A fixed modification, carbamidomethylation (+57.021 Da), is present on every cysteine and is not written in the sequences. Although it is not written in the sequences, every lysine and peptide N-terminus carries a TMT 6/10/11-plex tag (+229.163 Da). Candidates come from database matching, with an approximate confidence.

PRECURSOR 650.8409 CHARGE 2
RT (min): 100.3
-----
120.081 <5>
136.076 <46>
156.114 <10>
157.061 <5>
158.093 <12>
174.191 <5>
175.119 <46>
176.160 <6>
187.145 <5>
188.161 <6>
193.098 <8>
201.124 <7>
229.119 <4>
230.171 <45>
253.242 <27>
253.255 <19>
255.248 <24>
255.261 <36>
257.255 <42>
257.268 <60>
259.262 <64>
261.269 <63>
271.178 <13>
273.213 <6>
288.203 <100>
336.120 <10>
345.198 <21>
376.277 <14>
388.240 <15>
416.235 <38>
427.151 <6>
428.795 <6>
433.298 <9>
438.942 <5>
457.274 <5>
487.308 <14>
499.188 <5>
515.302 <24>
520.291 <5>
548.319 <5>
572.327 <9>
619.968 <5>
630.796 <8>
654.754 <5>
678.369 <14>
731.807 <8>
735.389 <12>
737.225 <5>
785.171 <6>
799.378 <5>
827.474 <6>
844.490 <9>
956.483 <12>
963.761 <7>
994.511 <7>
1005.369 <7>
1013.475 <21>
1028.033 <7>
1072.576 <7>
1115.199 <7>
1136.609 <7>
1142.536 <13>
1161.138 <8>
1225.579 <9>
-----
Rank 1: DAVYGYDIR
Assignment confidence: firm, 99%
Alternatives: nothing close
Formula: C56[13C]4H90N13[15N]O18; Theoretical neutral mass: 1299.6662 Da; Precursor mass error: +0.8 ppm; Residues the ladder does not order: Y6-D7
Peak labels: 288.203 is y2, 175.119 is y1, 136.076 is imm. Y, 230.171 is tag ion, 416.235 is b2, 515.302 is b3, 345.198 is b1, 1013.475 is b7, 388.240 is a2, 487.308 is a3, 678.369 is b4, 271.178 is y2-NH3, 158.093 is y1-NH3, 735.389 is b5, 956.483 is y8, 336.120 is int(GYD)

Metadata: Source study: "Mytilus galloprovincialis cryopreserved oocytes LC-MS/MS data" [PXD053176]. Sampled organism(s): Mytilus galloprovincialis. The sample: material: oocytes; multiplexed conditions: seawater control, DMSO 1.5 M, ethylene glycol 1.5 M, each cryoprotectant with flash freezing or monitored slow freezing; fraction: 2. Digestion of the proteins employed trypsin. The experiment used LTQ Orbitrap Elite as its mass spectrometer.